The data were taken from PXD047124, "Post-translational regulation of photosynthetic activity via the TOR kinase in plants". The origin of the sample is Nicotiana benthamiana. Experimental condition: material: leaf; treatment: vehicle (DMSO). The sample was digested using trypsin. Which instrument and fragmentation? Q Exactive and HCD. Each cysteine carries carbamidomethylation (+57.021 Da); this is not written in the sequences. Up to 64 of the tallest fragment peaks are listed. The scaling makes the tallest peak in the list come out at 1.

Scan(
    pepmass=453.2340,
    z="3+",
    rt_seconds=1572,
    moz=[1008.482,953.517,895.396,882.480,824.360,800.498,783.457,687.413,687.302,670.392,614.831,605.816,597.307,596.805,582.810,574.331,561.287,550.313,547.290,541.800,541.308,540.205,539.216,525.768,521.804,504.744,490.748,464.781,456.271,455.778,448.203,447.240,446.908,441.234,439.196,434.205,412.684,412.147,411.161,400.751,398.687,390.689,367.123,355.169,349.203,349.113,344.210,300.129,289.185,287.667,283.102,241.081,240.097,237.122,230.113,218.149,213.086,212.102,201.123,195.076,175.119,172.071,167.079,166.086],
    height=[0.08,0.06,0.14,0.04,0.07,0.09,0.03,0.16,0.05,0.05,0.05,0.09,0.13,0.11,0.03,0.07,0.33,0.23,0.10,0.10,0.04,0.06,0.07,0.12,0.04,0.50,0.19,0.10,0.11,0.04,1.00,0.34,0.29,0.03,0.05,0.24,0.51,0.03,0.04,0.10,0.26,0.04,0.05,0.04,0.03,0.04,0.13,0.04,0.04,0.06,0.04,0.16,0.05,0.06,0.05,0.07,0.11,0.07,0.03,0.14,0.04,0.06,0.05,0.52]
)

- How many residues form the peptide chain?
  12 amino acid residues.

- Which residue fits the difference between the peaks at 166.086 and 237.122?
  The interval measures 71.036 and matches alanine (A), residue mass 71.037.

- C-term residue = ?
  F (phenylalanine).

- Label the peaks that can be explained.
  166.086,y1
237.122,y2
687.302,b6
824.360,b7
412.684,b7²⁺
895.396,b8
448.203,b8²⁺
1008.482,b9
504.744,b9²⁺
561.287,b10²⁺
596.805,b11²⁺
283.102,b3-H2O
439.196,b8-H2O²⁺
212.102,QT-H2O internal
230.113,QT internal
597.307,b11²⁺+i

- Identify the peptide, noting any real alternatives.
  DGQTREHALLAF
How sure: secure